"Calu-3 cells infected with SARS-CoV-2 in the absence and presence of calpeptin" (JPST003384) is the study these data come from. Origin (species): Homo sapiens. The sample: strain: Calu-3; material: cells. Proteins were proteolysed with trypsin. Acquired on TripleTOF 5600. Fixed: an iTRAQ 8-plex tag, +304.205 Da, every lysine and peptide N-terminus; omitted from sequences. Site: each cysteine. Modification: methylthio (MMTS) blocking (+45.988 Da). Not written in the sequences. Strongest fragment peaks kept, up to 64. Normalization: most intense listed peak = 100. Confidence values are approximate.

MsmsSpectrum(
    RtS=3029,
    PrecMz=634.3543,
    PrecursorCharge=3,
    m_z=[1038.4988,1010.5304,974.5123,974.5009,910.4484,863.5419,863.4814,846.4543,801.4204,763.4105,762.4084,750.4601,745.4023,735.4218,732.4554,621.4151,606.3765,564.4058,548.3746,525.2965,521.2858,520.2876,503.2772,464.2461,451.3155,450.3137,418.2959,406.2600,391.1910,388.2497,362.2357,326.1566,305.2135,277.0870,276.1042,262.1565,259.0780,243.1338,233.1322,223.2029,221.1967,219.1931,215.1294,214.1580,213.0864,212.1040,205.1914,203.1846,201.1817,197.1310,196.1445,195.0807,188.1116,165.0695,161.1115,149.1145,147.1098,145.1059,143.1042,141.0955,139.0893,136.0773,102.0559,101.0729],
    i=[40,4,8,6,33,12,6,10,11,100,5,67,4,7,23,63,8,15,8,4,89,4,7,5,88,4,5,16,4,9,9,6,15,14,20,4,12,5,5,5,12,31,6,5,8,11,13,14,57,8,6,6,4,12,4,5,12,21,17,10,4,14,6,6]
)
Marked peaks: y1 at 451.3155 | y2 at 564.4058 | y3 at 621.4151 | y4 at 750.4601 | y5 at 863.5419 | b1 at 406.2600 | b2 at 521.2858 | b4 at 763.4105 | b5 at 910.4484 | b6 at 1038.4988 | y4-18 at 732.4554 | b2-18 at 503.2772 | b4-18 at 745.4023 | b6-64 at 974.5009 | a3 at 606.3765 | internal-LE at 243.1338 | E immonium at 102.0559 | whole tag at 305.2135
Possible peptides: {"TDLEM[Oxidation]QIEGLK": "99%"}
Elemental formula: C68[13C]14H141N19[15N]2O27S
Calculated mass: 1900.0437 Da
Intensity explained: 57%
Bond coverage: 9 of 10
Observed mass: 1900.041 Da